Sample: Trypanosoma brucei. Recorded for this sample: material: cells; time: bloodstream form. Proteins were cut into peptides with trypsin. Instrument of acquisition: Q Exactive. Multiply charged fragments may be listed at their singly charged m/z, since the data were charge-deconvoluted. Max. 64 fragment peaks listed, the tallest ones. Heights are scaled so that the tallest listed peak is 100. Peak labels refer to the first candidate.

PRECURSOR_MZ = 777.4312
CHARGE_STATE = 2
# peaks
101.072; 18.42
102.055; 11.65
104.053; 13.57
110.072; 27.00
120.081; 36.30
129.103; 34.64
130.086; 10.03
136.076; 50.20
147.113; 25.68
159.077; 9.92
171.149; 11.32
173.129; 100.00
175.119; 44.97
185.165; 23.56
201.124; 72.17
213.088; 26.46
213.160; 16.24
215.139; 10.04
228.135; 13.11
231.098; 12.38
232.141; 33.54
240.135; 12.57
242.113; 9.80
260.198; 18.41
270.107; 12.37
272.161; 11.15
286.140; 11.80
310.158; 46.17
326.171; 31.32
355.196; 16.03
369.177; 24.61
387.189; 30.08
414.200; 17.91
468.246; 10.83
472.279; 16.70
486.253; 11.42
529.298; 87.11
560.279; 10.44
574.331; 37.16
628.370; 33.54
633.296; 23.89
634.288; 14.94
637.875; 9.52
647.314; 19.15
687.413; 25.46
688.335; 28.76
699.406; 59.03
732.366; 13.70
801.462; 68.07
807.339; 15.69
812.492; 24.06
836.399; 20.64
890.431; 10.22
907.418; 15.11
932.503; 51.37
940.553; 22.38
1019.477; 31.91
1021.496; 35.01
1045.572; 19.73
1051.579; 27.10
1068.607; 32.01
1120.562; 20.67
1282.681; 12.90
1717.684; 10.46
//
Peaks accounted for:
- 147.113: y1
- 260.198: y2
- 472.279: y4
- 529.298: y5
- 628.370: y6
- 699.406: y7
- 812.492: y8
- 940.553: y9
- 1068.607: y10
- 201.124: b2
- 272.161: b3
- 387.189: b4
- 486.253: b5
- 129.103: y1-H2O
- 130.086: y1-NH3
- 1051.579: y10-NH3
- 369.177: b4-H2O
- 468.246: b5-H2O
- 173.129: a2
- 228.135: int(AVG)
- 270.107: int(GPD)
- 286.140: int(ADV)
- 326.171: int(PDI)
- 414.200: int(ADVQ)
- 101.072: imm Q
Leading candidate: SIADVQQIAVGPDIK
Conf.: very high, 99%
Chemical formula: C68H116N18O23
Precursor mass error: +1.1 ppm
Bond coverage: 12 of 14
Measured neutral mass: 1552.848 Da